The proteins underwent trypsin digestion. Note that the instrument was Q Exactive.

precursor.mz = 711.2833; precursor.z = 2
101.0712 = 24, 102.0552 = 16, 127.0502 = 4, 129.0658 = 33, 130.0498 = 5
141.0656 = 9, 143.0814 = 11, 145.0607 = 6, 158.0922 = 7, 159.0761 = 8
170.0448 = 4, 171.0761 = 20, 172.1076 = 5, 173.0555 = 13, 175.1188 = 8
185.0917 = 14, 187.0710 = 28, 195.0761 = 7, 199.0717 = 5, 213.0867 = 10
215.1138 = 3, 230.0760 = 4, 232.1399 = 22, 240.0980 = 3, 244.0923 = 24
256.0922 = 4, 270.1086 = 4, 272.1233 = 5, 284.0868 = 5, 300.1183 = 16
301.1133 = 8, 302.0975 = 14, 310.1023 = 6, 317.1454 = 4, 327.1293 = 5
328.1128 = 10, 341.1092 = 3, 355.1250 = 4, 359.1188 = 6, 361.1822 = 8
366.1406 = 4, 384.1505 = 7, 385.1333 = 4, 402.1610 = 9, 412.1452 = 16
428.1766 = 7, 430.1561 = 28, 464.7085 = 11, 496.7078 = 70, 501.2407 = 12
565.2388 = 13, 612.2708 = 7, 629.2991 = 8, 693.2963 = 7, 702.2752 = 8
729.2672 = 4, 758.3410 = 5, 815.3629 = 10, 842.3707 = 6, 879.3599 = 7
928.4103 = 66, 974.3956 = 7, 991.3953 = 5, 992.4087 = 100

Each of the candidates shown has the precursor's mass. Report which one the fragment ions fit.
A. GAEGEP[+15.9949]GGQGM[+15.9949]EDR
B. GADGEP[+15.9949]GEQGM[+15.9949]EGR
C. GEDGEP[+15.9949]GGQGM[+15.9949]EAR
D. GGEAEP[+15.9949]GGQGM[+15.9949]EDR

Candidate B. Matched b and y ions by option: 2 for A, 13 for B, 4 for C and 2 for D.

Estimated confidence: 90%
Labelled peaks:
992.41: y9
496.71: y9++
928.41: y9-CH4SO
129.07: b2
187.07: internal AD
430.16: b5
101.07: a2
244.09: b3
232.14: y2
171.08: internal P[+15.9949]G
300.12: internal GEP[+15.9949]
102.06: imm(E)
412.15: b5-H2O
302.10: internal DGE
565.24: y5
173.06: internal DG
501.24: y5-CH4SO
464.71: y9-CH4SO++
143.08: internal P[+15.9949]G-CO
815.36: y8-CH4SO
402.16: a5
361.18: y3
702.28: prec-H2O++
175.12: y1
629.30: y6-CH4SO
159.08: internal AD-CO
301.11: b4
693.30: y6
158.09: y1-NH3
428.18: internal P[+15.9949]GEQ
974.40: y9-H2O
879.36: y8
145.06: internal DG-CO
758.34: y7-CH4SO
284.09: internal DGE-H2O
729.27: b8
215.11: y2-NH3